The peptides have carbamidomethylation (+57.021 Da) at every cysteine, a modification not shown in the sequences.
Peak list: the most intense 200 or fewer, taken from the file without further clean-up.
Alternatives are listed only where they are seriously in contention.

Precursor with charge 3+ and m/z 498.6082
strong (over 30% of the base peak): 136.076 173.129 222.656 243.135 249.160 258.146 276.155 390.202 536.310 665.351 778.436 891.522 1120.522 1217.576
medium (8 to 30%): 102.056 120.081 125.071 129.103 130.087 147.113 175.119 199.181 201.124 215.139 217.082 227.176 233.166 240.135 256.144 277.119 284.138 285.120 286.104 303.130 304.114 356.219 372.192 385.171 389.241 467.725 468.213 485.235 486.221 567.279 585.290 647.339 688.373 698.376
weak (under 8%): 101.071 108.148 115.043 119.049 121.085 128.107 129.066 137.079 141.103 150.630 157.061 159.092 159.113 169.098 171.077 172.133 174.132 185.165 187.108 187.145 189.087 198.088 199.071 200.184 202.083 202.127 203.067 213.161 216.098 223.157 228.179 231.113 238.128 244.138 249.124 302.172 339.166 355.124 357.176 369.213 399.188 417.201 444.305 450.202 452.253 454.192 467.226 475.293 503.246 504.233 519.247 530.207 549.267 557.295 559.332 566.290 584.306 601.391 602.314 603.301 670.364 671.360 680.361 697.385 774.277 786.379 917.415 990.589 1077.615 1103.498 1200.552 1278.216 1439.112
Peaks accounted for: y1 +K (147.113), y2 +E (276.155), y3 +L (389.241), y4 +F (536.310), y5 +E (665.351), y6 +I (778.436), y7 +L (891.522), y8 +V (990.589), y9 +S (1077.615), b2 +SL (201.124), b3 +T (302.172), b4 +N(deam) (417.201), b5 +S (504.233), b6 +V (603.301), y1-H2O (129.103), y1-NH3 (130.087), y2-H2O (258.146), b4-H2O (399.188), b5-H2O (486.221), b6-H2O (585.290), b7-H2O (698.376), a2 (173.129), int SV-CO (159.113), int SV-H2O (169.098), int VL-CO (185.165), int SV (187.108), int LT-CO (187.145), int TN(deam)-CO (189.087), int TN(deam)-H2O (199.071), int LI-CO (199.181), int N(deam)S (203.067), int VL (213.161), int LT (215.139), int TN(deam) (217.082), int LI (227.176), int IE (243.135), int EF-CO (249.124), int EF (277.119), int TN(deam)S-H2O (286.104), int TN(deam)S (304.114), int LIE (356.219), int IEF-H2O (372.192), int IEF (390.202), int EFLE (519.247), immonium E (102.056), immonium F (120.081), immonium F isotope (121.085), a2 isotope (174.132), int LI-CO isotope (200.184), b2 isotope (202.127), int LI isotope (228.179), int IE isotope (244.138)
Peptide matches: {"SLTN(deam)SVLIEFLEK": "almost certain, 99%"}
Elemental formula: C68H112N14O23; Precursor mass error: +0.2 ppm; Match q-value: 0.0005; From protein: Sodium stibogluconate resistance protein (Tb07.27E10.660, Q57ZF5); Protein positions: 273-285; Species: Trypanosoma brucei; Precursor neutral mass: 1492.803 Da; Residues the ladder does not order: S1-L2

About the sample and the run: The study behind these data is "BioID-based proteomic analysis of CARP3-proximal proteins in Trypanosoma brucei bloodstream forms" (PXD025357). Sampled organism(s): Trypanosoma brucei. Sample conditions: material: cells; time: bloodstream form. Protease used: trypsin. Instrument: Q Exactive. Multiply charged fragments may be listed at their singly charged m/z, since the data were charge-deconvoluted.